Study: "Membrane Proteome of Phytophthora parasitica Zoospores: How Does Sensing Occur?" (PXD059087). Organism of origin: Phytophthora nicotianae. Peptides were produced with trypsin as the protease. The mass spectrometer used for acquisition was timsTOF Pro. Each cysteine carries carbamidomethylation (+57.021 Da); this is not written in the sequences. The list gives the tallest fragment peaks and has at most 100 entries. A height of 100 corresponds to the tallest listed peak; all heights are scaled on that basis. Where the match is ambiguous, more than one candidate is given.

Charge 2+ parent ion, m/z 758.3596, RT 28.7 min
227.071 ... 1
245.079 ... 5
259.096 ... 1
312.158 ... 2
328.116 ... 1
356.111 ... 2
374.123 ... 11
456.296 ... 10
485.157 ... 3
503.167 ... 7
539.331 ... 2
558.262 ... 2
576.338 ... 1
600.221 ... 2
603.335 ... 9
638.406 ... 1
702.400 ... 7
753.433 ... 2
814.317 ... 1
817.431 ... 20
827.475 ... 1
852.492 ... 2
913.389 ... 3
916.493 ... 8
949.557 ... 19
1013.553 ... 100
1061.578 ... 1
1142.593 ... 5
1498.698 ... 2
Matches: {"[Acetyl]-SDEEPVDVM[Oxidation]PAIR": "secure"}
Mods: acetylation on the N-terminus and oxidation on M9 | Chemical formula: C63H102N16O25S | Calculated monoisotopic mass: 1514.6923 Da | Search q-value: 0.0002 | Observed mass: 1514.705 Da
Assigned peaks: 227.071 b2-H2O; 245.079 b2; 259.096 int EE; 312.158 int PVD; 356.111 b3-H2O; 374.123 b3; 456.296 y4; 485.157 b4-H2O; 503.167 b4; 539.331 y5-CH4SO; 558.262 int PVDVM[Oxidation]; 600.221 b5; 603.335 y5; 638.406 y6-CH4SO; 702.400 y6; 753.433 y7-CH4SO; 814.317 b7; 817.431 y7; 913.389 b8; 916.493 y8; 949.557 y9-CH4SO; 1013.553 y9; 1142.593 y10